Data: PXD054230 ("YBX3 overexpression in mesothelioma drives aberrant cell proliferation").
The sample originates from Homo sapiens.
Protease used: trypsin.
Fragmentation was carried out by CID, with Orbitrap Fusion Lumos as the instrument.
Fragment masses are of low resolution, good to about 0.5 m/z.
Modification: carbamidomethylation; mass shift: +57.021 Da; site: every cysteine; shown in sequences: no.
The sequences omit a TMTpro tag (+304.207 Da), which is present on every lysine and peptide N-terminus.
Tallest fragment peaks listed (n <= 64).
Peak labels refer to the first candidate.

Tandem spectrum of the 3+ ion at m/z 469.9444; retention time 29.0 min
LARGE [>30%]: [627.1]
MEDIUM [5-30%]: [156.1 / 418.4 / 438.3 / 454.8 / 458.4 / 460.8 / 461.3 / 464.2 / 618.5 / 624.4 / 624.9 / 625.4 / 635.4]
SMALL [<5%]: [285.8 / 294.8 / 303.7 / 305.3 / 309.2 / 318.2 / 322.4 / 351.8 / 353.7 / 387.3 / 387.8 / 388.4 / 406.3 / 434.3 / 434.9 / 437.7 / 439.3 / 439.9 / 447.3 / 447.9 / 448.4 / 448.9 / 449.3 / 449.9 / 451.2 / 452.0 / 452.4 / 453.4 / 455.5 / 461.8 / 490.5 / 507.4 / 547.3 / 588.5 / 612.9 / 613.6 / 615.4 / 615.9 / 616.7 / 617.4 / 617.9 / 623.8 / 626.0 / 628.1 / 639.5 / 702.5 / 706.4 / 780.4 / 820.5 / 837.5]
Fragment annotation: y1 +H = 156.1, y2 +K = 588.5, y2^2 = 294.8, y3^2 +N = 351.8, y4^2 +A = 387.3, b3 +TTQ = 635.4, b4 +A = 706.4, b6^2 +NK = 627.1, b3-H2O = 617.4, prec-H2O^3 = 464.2
Suggested sequence: TTQANKH
Confidence: confident
Mods: only the fixed ones
Chemical formula: C48[13C]14H104N14[15N]4O18
Calculated mass: 1406.8127 Da
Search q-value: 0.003
Source protein: Ribonuclease pancreatic (RNASE1, P61823)
Position in protein: 125-131
Observed mass: 1406.811 Da
Peptide ends: one end was not made by the enzyme